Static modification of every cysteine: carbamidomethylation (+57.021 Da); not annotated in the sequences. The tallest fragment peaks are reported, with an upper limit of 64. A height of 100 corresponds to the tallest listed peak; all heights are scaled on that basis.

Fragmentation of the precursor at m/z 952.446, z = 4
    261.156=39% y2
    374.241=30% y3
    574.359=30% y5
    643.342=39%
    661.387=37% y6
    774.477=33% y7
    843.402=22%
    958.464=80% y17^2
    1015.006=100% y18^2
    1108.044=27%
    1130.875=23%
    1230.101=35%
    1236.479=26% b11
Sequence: SATCSNEEKDNLNESVITEEKETDGDHLSSLLNK
Estimated probability: 0.90
Modifications: only the fixed ones
Elemental formula: C154H252N44O66S
Theoretical neutral mass: 3805.7436 Da
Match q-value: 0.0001
Protein match: Protein kintoun (DNAAF2, Q9NVR5)
Taxon: Homo sapiens
Neutral mass: 3805.755 Da
Order not shown by the fragments: S1-N11, L12-V16, T18-H27, S30-L31, N33-K34

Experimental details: The sample was taken from Homo sapiens. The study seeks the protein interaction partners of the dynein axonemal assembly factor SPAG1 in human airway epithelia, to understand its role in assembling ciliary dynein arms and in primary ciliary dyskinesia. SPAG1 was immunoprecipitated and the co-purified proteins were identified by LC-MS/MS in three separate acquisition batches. The digesting enzyme was trypsin. Acquisition details: instrument Q Exactive HF, fragmentation HCD.